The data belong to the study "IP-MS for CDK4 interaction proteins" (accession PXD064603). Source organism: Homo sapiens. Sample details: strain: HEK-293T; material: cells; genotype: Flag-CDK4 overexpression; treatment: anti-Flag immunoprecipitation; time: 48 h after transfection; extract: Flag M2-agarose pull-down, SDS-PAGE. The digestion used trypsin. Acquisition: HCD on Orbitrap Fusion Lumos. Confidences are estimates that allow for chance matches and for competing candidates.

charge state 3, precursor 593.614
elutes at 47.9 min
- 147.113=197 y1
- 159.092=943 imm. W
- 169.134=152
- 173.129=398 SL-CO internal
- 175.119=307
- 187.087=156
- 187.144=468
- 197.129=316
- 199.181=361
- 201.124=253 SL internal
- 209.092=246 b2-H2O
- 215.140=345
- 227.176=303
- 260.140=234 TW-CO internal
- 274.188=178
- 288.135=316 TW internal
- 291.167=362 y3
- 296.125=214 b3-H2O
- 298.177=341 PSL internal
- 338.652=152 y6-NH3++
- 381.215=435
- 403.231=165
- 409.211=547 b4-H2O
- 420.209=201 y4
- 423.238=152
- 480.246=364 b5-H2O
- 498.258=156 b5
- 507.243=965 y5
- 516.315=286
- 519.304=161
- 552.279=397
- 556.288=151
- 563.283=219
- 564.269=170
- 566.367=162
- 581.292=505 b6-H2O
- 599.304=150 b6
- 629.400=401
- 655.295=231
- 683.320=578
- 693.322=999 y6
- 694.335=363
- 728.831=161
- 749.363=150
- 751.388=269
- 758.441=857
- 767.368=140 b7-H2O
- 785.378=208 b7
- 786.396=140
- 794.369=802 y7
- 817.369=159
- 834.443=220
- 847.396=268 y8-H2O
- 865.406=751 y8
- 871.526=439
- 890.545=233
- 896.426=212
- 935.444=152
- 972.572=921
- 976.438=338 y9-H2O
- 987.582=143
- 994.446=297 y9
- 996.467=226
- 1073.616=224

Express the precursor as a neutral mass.
Evaluating 3 × (m/z − 1.00728) gives 1777.820 Da.

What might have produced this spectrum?
* EPSLATWEATWSEGSK, 99%

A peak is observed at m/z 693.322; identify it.
That's y6 at m/z 693.322, in other words the last 6 residues (WSEGSK), charge 1+.

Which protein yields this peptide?
LIM domain only protein 7 (LMO7, Q8WWI1), residues 1293 to 1308.